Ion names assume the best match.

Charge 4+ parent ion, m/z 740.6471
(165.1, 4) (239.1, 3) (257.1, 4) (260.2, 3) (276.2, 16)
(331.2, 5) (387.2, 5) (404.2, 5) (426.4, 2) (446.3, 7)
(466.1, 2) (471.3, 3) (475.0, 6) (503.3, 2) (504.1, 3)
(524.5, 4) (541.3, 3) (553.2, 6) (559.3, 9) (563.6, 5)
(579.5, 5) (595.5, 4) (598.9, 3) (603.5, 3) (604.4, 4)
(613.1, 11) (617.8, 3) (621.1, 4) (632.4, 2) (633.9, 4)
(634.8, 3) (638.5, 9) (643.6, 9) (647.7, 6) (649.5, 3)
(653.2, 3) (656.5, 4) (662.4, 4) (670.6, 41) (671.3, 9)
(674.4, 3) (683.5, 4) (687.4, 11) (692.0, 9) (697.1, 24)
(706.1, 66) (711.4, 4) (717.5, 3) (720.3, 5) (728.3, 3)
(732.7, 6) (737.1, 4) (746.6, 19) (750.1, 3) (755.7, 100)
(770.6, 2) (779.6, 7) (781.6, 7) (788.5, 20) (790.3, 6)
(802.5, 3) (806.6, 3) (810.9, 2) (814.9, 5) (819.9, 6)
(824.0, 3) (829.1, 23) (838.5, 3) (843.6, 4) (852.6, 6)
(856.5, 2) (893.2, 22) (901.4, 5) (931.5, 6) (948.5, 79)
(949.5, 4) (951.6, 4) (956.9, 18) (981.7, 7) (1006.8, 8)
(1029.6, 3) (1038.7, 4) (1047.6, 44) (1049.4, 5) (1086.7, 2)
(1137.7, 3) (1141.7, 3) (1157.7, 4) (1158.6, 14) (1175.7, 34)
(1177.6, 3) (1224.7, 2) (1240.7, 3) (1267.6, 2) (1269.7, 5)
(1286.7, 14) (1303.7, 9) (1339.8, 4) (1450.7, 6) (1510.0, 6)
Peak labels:
260.2,y(2) +LK
331.2,y(3) +A
446.3,y(4) +D
559.3,y(5) +L
687.4,y(6) +Q
788.5,y(7) +T
948.5,y(8) +C(cam)
1047.6,y(9) +V
1175.7,y(10) +Q
1303.7,y(11) +Q
1450.7,y(12) +F
1267.6,y(23)++
426.4,b(4)
781.6,b(7) +KIN
852.6,b(8) +A
981.7,b(9) +E
1038.7,b(10) +G
1224.7,b(12) +SV
613.1,b(12)++
1339.8,b(13) +D
670.6,b(13)++
706.1,b(14)++ +A
1510.0,b(15) +V
755.7,b(15)++
829.1,b(16)++ +F
893.2,b(17)++ +Q
956.9,b(18)++ +Q
638.5,b(18)+++
671.3,b(19)+++ +V
1086.7,b(20)++ +C(cam)
931.5,y(8)-NH3
1029.6,y(9)-H2O
1157.7,y(10)-H2O
1158.6,y(10)-NH3
1286.7,y(11)-NH3
649.5,b(6)-H2O
697.1,b(14)-H2O++
746.6,b(15)-H2O++
949.5,y(8) isotope
Top candidate: GIVRKINAEGSVDAVFQQVC(cam)TQLDALK (0.99)
Elemental formula: C128H215N37O41S
Monoisotopic mass: 2958.5597 Da
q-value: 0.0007
Species: Pogona vitticeps
Order not shown by the fragments: G1-R4, K5-N7, S11-V12, L26-K27

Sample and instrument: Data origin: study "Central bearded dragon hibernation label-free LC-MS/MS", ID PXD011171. This sample is of Pogona vitticeps origin. Proteins were digested with trypsin. MS instrument: Orbitrap Fusion Lumos. Fragment m/z values are accurate only to about 0.5.